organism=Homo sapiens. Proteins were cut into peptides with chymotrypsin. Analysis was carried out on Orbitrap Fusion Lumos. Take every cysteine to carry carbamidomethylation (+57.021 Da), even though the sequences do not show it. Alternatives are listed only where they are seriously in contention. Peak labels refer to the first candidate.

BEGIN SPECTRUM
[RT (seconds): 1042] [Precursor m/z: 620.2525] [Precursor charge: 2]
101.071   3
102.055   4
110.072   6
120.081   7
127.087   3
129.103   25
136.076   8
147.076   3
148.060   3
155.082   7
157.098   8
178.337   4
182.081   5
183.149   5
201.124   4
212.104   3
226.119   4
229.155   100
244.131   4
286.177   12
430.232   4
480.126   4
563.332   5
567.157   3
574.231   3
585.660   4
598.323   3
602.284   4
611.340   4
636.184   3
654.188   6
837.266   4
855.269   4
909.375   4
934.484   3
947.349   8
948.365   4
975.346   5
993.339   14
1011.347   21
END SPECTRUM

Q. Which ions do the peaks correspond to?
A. 229.155 (y2) | 286.177 (y3) | 430.232 (y5) | 602.284 (y7) | 157.098 (b2) | 244.131 (b3) | 1011.347 (b11) | 226.119 (b3-H2O) | 574.231 (b6-CH4SO) | 947.349 (b11-CH4SO) | 993.339 (b11-H2O) | 129.103 (a2) | 127.087 (int(GP-CO)) | 155.082 (int(GP)) | 212.104 (int(GGP)) | 480.126 (int(CM(ox)GD))

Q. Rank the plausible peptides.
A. GVSSCM(ox)GDSGGPL (0.99)

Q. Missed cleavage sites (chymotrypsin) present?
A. The peptide contains none.

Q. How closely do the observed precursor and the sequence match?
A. Theory gives m/z 620.2526; the error is then -0.2 ppm.